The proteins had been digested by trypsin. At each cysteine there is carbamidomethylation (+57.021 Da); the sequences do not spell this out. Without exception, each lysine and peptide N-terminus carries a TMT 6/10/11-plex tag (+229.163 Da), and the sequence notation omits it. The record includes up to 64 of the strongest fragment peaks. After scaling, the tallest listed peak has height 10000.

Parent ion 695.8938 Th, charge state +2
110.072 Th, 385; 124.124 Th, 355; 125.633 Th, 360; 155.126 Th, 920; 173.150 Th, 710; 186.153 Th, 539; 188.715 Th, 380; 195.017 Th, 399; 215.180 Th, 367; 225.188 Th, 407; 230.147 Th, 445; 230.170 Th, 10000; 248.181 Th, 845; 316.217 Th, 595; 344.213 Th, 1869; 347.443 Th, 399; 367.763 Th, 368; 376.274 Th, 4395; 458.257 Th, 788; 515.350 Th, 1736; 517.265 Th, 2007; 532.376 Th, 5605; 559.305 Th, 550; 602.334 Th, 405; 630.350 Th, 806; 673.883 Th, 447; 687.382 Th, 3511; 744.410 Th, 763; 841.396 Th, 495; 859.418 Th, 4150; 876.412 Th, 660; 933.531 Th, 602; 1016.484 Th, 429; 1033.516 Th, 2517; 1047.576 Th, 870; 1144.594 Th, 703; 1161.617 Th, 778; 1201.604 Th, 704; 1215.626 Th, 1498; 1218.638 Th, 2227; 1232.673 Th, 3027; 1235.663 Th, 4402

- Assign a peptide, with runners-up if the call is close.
  NNTANDRK
Reliability: 99%

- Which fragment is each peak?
  intact tag at 230.17; y2 at 532.38; y1 at 376.27; b6 at 859.42; precursor-NH3++ at 687.38; b1 at 344.21; y2-NH3 at 515.35; y7 at 1047.58; b4 at 630.35; b2 at 458.26; y6 at 933.53; a1 at 316.22; b3 at 559.31; b6-H2O at 841.40

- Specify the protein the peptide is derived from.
  Protease 1 (P15636, Achromobacter lyticus), residues 247 to 254.